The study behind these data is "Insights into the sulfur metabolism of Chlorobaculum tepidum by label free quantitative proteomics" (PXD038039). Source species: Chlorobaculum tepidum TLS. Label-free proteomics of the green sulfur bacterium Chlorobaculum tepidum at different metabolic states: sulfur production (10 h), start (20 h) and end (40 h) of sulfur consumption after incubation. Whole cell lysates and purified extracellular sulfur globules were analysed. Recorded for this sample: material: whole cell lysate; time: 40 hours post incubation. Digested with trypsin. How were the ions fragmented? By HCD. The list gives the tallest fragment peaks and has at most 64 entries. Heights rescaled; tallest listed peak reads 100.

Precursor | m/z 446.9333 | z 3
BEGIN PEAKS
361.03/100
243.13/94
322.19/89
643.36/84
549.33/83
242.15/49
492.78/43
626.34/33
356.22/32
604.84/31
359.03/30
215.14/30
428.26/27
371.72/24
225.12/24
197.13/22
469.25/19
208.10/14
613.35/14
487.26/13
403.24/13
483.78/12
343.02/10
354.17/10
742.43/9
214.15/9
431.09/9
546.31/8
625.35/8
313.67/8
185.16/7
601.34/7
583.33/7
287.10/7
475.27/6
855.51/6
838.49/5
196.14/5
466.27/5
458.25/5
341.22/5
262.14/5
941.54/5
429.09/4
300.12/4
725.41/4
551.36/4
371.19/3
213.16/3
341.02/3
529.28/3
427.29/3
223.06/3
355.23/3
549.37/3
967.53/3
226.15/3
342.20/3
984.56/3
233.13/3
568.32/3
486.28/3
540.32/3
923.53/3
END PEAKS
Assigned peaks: 185.16 int(LV-CO) | 197.13 int(VP) | 213.16 int(LV) | 214.15 a2 | 215.14 int(IE-CO) | 225.12 b2-NH3 | 242.15 b2 | 243.13 int(IE) | 313.67 y6-NH3++ | 322.19 y6++ | 342.20 int(ELV) | 355.23 b3 | 356.22 int(IEL) | 371.19 int(QIE) | 371.72 y7++ | 428.26 y8++ | 458.25 y4-NH3 | 466.27 b4-H2O | 469.25 int(PASGR) | 475.27 y4 | 483.78 y9-H2O++ | 492.78 y9++ | 529.28 y5-NH3 | 540.32 y10-H2O++ | 546.31 y5 | 549.33 y10++ | 604.84 y11-NH3++ | 613.35 y11++ | 625.35 y6-H2O | 626.34 y6-NH3 | 643.36 y6 | 725.41 y7-NH3 | 742.43 y7 | 838.49 y8-NH3 | 855.51 y8 | 967.53 y9-NH3 | 984.56 y9
Sequence: LQIELVPASGRR 0.99
Modifications: none
Chemical formula: C58H103N19O17
Monoisotopic mass: 1337.7779 Da
Precursor mass error: +0.1 ppm
Intensity explained: 74%
Bond coverage: 8 of 11
Source protein: P840 reaction center 17 kDa protein (pscD, Q8KEP5)
Neutral mass: 1337.778 Da